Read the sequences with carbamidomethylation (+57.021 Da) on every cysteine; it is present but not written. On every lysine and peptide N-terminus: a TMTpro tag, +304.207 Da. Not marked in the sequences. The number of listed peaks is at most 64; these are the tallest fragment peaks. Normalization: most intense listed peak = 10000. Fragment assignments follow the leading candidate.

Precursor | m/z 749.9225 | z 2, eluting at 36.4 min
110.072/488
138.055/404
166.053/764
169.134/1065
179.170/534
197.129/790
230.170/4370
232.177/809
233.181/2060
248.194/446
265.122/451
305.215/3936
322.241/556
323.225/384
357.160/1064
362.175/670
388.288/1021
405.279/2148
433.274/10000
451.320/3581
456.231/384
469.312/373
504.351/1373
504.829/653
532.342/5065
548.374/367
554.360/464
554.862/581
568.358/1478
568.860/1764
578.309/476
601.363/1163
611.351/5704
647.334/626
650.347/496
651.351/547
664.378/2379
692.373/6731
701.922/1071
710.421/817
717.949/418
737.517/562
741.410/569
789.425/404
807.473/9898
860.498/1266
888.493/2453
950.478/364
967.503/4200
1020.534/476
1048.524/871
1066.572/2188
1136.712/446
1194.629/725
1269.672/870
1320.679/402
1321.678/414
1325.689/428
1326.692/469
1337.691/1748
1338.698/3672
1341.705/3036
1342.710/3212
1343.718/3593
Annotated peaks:
451.320: y1
611.351: y2
710.421: y3
807.473: y4
967.503: y5
1066.572: y6
433.274: b1
532.342: b2
692.373: b3
789.425: b4
888.493: b5
1048.524: b6
950.478: y5-NH3
405.279: a1
504.351: a2
664.378: a3
860.498: a5
1020.534: a6
741.410: prec-NH3++
169.134: int(PV-CO)
197.129: int(PV)
357.160: int(VCP)
456.231: int(VCPV)
305.215: intact tag
Rank 1: QVCPVCK
P(correct): 99%
Other candidates: none in contention
Modifications: only the fixed ones | Elemental formula: C52[13C]14H113N13[15N]4O17S2 | Calculated monoisotopic mass: 1497.8293 Da | Precursor mass error: +0.8 ppm | Organism: Homo sapiens | Order not shown by the fragments: none

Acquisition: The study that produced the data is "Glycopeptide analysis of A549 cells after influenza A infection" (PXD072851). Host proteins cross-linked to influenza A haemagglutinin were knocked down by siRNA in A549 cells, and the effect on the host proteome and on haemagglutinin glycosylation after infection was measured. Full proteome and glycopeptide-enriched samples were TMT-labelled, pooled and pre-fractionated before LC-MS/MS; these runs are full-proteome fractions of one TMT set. Sample details: organism: Homo sapiens; influenza A virus; strain: A549; material: cells; fraction: F13. Proteolytic enzyme: trypsin. Fragmented by HCD.